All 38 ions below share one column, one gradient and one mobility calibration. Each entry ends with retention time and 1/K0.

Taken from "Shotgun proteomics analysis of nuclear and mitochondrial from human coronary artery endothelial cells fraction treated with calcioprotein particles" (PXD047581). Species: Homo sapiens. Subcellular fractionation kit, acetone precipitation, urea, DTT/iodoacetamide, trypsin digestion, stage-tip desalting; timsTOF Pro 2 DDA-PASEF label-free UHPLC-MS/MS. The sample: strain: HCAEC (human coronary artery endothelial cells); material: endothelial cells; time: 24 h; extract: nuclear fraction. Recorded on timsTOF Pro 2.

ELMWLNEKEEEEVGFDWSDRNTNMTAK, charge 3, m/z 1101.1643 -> 1/K0 1.237, RT 40.6 min
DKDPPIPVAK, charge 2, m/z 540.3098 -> 1/K0 0.858, RT 13.3 min
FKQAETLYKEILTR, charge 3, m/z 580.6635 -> 1/K0 0.836, RT 27.1 min
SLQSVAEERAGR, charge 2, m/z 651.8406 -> 1/K0 0.973, RT 10.6 min
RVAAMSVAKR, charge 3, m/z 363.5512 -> 1/K0 0.711, RT 7.2 min
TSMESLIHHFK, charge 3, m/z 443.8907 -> 1/K0 0.730, RT 21.0 min
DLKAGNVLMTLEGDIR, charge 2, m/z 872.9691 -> 1/K0 1.108, RT 43.9 min
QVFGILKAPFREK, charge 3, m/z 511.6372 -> 1/K0 0.815, RT 26.9 min
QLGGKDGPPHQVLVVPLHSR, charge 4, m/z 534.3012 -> 1/K0 0.837, RT 20.1 min
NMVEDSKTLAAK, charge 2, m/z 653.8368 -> 1/K0 0.966, RT 11.1 min
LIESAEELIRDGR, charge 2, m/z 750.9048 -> 1/K0 1.061, RT 27.6 min
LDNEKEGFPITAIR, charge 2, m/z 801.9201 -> 1/K0 1.063, RT 26.5 min
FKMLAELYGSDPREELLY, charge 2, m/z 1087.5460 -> 1/K0 1.237, RT 44.5 min
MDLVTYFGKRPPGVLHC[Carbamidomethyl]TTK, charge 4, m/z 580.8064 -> 1/K0 0.903, RT 28.9 min
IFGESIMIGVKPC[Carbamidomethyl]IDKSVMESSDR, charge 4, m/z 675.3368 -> 1/K0 0.933, RT 38.1 min
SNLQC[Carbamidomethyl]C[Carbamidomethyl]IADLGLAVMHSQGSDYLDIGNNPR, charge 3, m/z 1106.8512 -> 1/K0 1.093, RT 48.7 min
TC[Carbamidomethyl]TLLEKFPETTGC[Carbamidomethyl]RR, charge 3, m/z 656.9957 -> 1/K0 0.917, RT 20.3 min
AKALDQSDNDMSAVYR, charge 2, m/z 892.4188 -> 1/K0 1.085, RT 15.7 min
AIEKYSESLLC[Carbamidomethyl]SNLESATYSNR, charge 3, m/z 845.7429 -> 1/K0 1.042, RT 31.3 min
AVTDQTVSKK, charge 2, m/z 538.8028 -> 1/K0 0.877, RT 6.9 min
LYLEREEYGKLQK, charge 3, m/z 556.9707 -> 1/K0 0.834, RT 15.3 min
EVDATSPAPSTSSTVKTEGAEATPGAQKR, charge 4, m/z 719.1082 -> 1/K0 0.969, RT 12.8 min
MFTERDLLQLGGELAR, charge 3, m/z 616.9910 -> 1/K0 0.821, RT 44.6 min
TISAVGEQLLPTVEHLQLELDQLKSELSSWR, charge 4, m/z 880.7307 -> 1/K0 1.077, RT 53.3 min
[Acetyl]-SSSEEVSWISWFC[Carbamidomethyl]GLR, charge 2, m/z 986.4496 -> 1/K0 1.180, RT 53.7 min
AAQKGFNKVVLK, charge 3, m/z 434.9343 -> 1/K0 0.750, RT 9.3 min
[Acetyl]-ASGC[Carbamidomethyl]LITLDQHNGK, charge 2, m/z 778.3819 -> 1/K0 1.092, RT 25.7 min
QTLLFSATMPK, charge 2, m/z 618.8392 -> 1/K0 0.955, RT 33.2 min
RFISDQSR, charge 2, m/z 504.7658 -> 1/K0 0.852, RT 9.8 min
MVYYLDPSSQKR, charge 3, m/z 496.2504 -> 1/K0 0.822, RT 18.6 min
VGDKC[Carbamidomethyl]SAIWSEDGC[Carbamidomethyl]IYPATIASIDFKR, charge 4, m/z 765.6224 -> 1/K0 0.986, RT 41.3 min
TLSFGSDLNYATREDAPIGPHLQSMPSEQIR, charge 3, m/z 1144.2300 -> 1/K0 1.172, RT 38.0 min
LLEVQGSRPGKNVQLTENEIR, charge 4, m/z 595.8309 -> 1/K0 0.937, RT 21.0 min
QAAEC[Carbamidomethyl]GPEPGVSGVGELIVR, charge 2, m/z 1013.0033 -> 1/K0 1.166, RT 34.7 min
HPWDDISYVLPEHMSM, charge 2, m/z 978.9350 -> 1/K0 1.150, RT 45.5 min
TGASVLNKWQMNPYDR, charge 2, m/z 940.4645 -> 1/K0 1.137, RT 26.7 min
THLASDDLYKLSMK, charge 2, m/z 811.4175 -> 1/K0 1.089, RT 22.0 min
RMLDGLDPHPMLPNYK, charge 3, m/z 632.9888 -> 1/K0 0.919, RT 29.8 min